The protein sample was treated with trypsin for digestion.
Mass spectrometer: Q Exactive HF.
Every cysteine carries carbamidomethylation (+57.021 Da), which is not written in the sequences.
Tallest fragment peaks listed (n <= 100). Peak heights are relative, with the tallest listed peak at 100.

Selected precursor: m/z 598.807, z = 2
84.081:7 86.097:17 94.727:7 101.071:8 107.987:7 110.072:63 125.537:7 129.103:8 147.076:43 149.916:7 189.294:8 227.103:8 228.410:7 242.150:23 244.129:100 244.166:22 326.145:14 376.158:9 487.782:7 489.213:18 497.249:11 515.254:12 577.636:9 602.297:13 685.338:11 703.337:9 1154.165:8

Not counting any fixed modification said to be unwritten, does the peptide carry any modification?
None to report.

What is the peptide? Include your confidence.
STHYLTHLPQ - 99%

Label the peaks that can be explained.
m/z 86.097: imm. L/I
m/z 101.071: imm. Q
m/z 110.072: imm. H
m/z 147.076: y1
m/z 227.103: y2-NH3
m/z 244.129: y2
m/z 326.145: b3
m/z 489.213: b4
m/z 602.297: b5
m/z 685.338: b6-H2O
m/z 703.337: b6

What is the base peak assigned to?
Ion y2 is the peak at m/z 244.129: the last 2 residues (PQ), charge 1+.

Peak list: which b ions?
b3, b4, b5 and b6.

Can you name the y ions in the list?
y1 and y2.

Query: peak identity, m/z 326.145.
m/z 326.145 represents b3, namely the first 3 residues (STH), charge 1+.